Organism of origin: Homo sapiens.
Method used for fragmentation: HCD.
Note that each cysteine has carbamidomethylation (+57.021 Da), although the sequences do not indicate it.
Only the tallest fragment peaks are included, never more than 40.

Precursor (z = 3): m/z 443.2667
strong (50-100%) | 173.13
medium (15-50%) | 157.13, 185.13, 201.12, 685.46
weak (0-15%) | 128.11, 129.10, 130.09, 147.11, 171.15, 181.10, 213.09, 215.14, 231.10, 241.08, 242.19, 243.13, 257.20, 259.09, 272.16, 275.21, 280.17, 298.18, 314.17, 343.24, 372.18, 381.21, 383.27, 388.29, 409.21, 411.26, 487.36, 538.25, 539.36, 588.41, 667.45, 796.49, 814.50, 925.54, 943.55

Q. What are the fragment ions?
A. y1-H2O at 129.10, y1-NH3 at 130.09, y1 at 147.11, internal LA-CO at 157.13, a2 at 173.13, internal LA at 185.13, b2 at 201.12, internal LE-CO at 215.14, internal EE-CO at 231.10, internal EE-H2O at 241.08, internal IK at 242.19, internal LE at 243.13, y2-H2O at 257.20, internal EE at 259.09, b3 at 272.16, y2 at 275.21, internal PTV-H2O at 280.17, internal PTV at 298.18, internal ALE at 314.17, y6^2 at 343.24, internal LEE at 372.18, y3 at 388.29, internal PTVI at 411.26, y4 at 487.36, y5 at 588.41, y6-H2O at 667.45, y6 at 685.46, y7-H2O at 796.49, y7 at 814.50, y8-H2O at 925.54, y8 at 943.55

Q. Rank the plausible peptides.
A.
1) SLALEEPTVIKK (99%)

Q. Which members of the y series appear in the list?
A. y1, y2, y3, y4, y5, y6, y7 and y8.